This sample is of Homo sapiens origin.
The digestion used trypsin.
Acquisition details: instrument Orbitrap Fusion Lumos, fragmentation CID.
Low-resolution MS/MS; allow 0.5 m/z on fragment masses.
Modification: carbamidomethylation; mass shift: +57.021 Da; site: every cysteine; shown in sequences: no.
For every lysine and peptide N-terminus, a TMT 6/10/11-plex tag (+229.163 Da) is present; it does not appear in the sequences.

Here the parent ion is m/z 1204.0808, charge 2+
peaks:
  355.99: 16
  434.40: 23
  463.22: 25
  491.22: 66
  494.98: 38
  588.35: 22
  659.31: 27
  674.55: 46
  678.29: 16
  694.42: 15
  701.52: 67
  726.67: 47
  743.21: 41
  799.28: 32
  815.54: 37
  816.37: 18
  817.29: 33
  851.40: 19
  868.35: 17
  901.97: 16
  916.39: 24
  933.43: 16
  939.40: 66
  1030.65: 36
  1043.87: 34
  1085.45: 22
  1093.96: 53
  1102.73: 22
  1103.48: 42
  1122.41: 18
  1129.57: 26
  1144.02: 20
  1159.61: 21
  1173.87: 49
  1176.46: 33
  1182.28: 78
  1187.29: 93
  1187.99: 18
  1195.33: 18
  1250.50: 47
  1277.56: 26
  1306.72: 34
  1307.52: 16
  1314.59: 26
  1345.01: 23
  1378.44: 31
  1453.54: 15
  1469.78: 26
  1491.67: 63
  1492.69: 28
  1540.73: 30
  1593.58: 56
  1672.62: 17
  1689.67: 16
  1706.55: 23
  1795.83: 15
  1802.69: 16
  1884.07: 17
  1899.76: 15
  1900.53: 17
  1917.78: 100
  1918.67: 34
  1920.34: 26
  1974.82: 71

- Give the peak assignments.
  y(4) at 434.40; y(6) +ME at 694.42; y(8) +SS at 868.35; y(9) +A at 939.40; y(10) +Y at 1102.73; y(13) +NQF at 1491.67; y(15) +NT at 1706.55; b(2) +FN at 491.22; b(3) +P at 588.35; b(4) +L at 701.52; b(5) +N at 815.54; b(6) +T at 916.39; b(7) +N at 1030.65; y(8)-NH3 at 851.40; y(10)-NH3 at 1085.45; y(15)-NH3 at 1689.67; y(17)-NH3 at 1899.76; a(2) at 463.22; p-H2O²⁺ at 1195.33; b(5) iso1 at 816.37; y(13) iso1 at 1492.69

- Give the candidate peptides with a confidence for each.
  FNPLNTNQFYASSMEGTTR
ID confidence: 99%